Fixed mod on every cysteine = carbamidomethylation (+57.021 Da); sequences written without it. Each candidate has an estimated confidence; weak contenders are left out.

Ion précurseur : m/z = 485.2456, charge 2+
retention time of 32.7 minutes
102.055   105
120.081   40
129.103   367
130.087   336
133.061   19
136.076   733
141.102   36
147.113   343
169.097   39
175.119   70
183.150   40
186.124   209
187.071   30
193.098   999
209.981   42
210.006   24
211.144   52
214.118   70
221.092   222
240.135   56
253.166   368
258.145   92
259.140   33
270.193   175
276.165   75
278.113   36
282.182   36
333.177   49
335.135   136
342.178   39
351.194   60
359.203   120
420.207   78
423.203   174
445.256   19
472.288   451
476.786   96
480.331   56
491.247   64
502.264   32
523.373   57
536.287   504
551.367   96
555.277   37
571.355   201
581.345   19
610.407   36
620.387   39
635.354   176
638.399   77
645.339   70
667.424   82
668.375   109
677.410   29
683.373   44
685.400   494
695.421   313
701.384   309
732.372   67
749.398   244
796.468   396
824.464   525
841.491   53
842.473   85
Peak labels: y1 +R (175.119) | y2 +T (276.165) | y3 +M[Oxidation] (423.203) | y4 +I (536.287) | y5 +V (635.354) | y6 +N (749.398) | b2 +GY (221.092) | b3 +N (335.135) | y2-NH3 (259.140) | y3-CH4SO (359.203) | y4-CH4SO (472.288) | y5-CH4SO (571.355) | y6-CH4SO (685.400) | y6-NH3 (732.372) | a2 (193.098) | Imm-Y (136.076)
Potential peptides:
1. GYNVIM[Oxidation]TR | 99%
Modified residues: oxidation on M6; Chemical formula: C41H68N12O13S; Matched intensity: 47%; Bond coverage: 6 of 7; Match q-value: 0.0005; Source protein: N-acetylmuramoyl-L-alanine amidase (CD630_07840, Q189Y1); Taxon: Clostridioides difficile; Observed mass: 968.477 Da

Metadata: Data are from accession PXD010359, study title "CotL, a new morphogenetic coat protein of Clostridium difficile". The origin of the sample is Clostridioides difficile 630. Sample details: strain: 630; material: spores; extract: total spore proteins, urea 8 M. Enzyme: trypsin. Instrument and fragmentation method: Q Exactive HF, HCD.